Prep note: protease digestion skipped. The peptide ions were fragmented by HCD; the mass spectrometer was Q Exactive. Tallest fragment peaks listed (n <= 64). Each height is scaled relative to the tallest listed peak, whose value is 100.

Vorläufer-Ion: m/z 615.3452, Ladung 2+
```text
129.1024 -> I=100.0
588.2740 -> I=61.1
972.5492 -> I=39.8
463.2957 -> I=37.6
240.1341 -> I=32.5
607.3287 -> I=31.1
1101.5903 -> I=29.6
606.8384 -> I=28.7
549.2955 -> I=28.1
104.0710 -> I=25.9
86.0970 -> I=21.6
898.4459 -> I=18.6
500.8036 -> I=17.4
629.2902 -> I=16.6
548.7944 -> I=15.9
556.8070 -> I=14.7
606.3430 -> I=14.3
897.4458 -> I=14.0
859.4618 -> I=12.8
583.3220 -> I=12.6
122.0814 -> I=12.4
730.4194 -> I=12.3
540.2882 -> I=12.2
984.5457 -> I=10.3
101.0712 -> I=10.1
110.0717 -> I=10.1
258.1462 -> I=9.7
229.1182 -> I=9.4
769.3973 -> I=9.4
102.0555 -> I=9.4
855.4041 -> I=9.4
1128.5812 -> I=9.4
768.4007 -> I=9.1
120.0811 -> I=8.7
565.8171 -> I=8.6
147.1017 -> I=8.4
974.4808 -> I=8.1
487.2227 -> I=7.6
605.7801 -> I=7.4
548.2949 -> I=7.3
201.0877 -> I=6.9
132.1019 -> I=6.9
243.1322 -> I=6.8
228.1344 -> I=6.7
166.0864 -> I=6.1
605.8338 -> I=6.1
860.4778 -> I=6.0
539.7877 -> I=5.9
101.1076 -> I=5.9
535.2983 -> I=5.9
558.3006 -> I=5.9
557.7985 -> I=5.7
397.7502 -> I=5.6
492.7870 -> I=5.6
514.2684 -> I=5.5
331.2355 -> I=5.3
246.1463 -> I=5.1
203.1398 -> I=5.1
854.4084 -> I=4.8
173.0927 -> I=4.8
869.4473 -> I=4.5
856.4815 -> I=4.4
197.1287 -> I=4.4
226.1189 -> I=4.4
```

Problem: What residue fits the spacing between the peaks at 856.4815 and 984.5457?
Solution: A residue mass of 128.0586, that of glutamine (Q), matches the observed gap of 128.0642.

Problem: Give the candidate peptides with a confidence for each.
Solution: KELESRLQQV
P(correct): 99%

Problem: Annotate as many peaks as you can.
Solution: 246.1463 is y2, 730.4194 is y6, 859.4618 is y7, 972.5492 is y8, 1101.5903 is y9, 258.1462 is b2, 856.4815 is b7, 984.5457 is b8, 556.8070 is b9^2+, 228.1344 is y2-H2O, 229.1182 is y2-NH3, 240.1341 is b2-H2O, 548.2949 is b9-NH3^2+, 101.1076 is a1, 606.3430 is prec-H2O^2+, 606.8384 is prec-NH3^2+, 86.0970 is immonium L/I, 101.0712 is immonium Q, 102.0555 is immonium E

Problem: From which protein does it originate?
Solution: rRNA N(6)-adenosine-methyltransferase METTL5 (METTL5, Q9NRN9), residues 7 to 16.

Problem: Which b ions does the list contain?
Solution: b2, b7, b8 and b9.